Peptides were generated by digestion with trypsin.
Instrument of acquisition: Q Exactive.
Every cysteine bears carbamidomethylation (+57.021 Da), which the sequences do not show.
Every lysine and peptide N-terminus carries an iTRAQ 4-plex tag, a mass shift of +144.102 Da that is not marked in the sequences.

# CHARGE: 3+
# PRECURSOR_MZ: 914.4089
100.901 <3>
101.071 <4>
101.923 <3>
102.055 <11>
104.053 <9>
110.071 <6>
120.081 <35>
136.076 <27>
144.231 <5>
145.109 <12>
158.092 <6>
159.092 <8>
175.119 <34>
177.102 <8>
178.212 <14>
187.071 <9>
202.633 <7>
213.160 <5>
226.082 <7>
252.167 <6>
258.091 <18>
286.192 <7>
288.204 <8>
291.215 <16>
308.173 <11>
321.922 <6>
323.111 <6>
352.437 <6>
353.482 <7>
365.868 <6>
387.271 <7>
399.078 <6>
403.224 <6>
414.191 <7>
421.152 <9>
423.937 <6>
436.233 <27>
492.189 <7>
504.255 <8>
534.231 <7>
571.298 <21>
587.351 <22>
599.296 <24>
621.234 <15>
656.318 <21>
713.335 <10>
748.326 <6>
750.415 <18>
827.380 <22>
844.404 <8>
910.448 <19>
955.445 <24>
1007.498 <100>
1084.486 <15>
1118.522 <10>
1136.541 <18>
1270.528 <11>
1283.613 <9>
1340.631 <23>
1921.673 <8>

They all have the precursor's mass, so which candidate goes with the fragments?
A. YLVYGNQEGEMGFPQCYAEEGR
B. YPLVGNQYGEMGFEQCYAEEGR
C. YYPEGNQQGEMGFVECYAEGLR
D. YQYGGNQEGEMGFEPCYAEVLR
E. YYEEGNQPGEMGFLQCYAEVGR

Final answer: D, YQYGGNQEGEMGFEPCYAEVLR. b and y ions that find a matching peak: 2 for A, 2 for B, 3 for C, 19 for D and 2 for E.

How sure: 99%
Ions assigned: y1 at 175.119 | y2 at 288.204 | y3 at 387.271 | y5 at 587.351 | y6 at 750.415 | y7 at 910.448 | y8 at 1007.498 | y8++ at 504.255 | y9 at 1136.541 | y10 at 1283.613 | y11 at 1340.631 | b1 at 308.173 | b2 at 436.233 | b3 at 599.296 | b4 at 656.318 | b5 at 713.335 | b6 at 827.380 | b7 at 955.445 | b8 at 1084.486 | y1-NH3 at 158.092 | y9-H2O at 1118.522 | a3 at 571.298 | EG internal at 187.071 | VL internal at 213.160 | PC internal at 258.091 | PCY internal at 421.152 | PCYA internal at 492.189 | PCYAE internal at 621.234 | Imm-Q at 101.071 | Imm-E at 102.055 | Imm-M at 104.053 | Imm-F at 120.081 | Imm-Y at 136.076 | tag ion at 145.109